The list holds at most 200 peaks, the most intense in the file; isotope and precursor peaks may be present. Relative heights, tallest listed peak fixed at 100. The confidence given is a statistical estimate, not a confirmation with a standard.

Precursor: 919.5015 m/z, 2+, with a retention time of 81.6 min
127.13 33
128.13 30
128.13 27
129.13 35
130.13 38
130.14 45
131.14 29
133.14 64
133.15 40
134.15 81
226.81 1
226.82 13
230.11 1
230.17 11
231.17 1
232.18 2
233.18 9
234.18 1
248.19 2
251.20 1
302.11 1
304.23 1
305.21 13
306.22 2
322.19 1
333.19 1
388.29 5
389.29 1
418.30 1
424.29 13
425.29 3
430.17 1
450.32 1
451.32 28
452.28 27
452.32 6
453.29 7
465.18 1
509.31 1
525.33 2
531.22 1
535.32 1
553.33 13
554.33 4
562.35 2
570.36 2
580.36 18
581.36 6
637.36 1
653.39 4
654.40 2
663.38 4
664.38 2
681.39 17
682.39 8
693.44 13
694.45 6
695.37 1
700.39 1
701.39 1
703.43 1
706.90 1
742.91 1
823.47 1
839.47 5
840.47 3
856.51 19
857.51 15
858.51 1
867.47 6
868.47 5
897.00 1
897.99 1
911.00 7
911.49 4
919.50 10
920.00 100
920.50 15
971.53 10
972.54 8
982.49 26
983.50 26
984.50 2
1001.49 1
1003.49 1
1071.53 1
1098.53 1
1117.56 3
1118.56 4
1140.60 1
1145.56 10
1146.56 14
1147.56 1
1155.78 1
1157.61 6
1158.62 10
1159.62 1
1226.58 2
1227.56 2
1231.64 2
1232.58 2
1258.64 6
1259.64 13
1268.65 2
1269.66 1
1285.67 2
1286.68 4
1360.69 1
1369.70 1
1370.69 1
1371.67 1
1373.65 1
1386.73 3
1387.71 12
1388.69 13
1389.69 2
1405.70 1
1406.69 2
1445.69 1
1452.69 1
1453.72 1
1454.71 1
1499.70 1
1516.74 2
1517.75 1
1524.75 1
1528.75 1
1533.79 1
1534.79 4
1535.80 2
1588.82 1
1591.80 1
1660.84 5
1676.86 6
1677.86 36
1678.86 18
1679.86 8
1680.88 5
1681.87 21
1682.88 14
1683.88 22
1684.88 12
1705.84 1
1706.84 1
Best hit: (tmtpro)-FTQWDYLEK(tmtpro) (high)
PTMs: a TMTpro tag on the N-terminus and a TMTpro tag on K9 | Chemical formula: C75[13C]14H130N14[15N]4O23 | Precursor error: -1.2 ppm | Matched intensity: 65% | Backbone bonds with an ion: 8 of 8 | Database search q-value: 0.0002 | Protein match: Uncharacterized protein (Bd3119, Q6MIN4) | Position in protein: 423-431 | Species: Bdellovibrio bacteriovorus | Measured neutral mass: 1836.988 Da | Order taken from the database: none
Assigned peaks: 127.13 [reporter ion]; 128.13 [reporter ion]; 128.13 [reporter ion]; 129.13 [reporter ion]; 130.13 [reporter ion]; 130.14 [reporter ion]; 131.14 [reporter ion]; 133.14 [reporter ion]; 133.15 [reporter ion]; 134.15 [reporter ion]; 230.11 [int(TQ)]; 302.11 [int(WD)]; 305.21 [cleaved tag]; 306.22 [cleaved tag iso1]; 424.29 [a(1)]; 425.29 [a(1) iso1]; 430.17 [int(QWD)]; 451.32 [y(1)]; 452.28 [b(1)]; 452.32 [y(1) iso1]; 453.29 [b(1) iso1]; 465.18 [int(WDY)]; 525.33 [a(2)]; 531.22 [int(TQWD)]; 535.32 [b(2)-H2O]; 553.33 [b(2)]; 554.33 [b(2) iso1]; 562.35 [y(2)-H2O]; 580.36 [y(2)]; 581.36 [y(2) iso1]; 653.39 [a(3)]; 654.40 [a(3) iso1]; 663.38 [b(3)-H2O]; 664.38 [b(3)-H2O iso1]; 681.39 [b(3)]; 682.39 [b(3) iso1]; 693.44 [y(3)]; 694.45 [y(3) iso1]; 839.47 [a(4)]; 840.47 [a(4) iso1]; 856.51 [y(4)]; 857.51 [y(4) iso1]; 858.51 [y(4) iso2]; 867.47 [b(4)]; 868.47 [b(4) iso1]; 911.00 [parent-NH3++]; 911.49 [parent-NH3++ iso1]; 919.50 [parent++]; 971.53 [y(5)]; 972.54 [y(5) iso1]; 982.49 [b(5)]; 983.50 [b(5) iso1]; 984.50 [b(5) iso2]; 1117.56 [a(6)]; 1118.56 [a(6) iso1]; 1145.56 [b(6)]; 1157.61 [y(6)]; 1258.64 [b(7)]; 1268.65 [y(7)-NH3]; 1269.66 [y(7)-NH3 iso1]; 1285.67 [y(7)]; 1386.73 [y(8)]

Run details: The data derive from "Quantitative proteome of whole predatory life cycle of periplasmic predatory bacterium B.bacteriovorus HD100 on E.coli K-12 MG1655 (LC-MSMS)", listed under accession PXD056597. The sample is from Bdellovibrio bacteriovorus HD100. The sample: strain: HD100 and K-12 MG1655; material: cell pellet; genotype: wild type; medium: Ca/HEPES buffer. The protease used was trypsin. Tandem mass spectra were obtained on Orbitrap Fusion Lumos.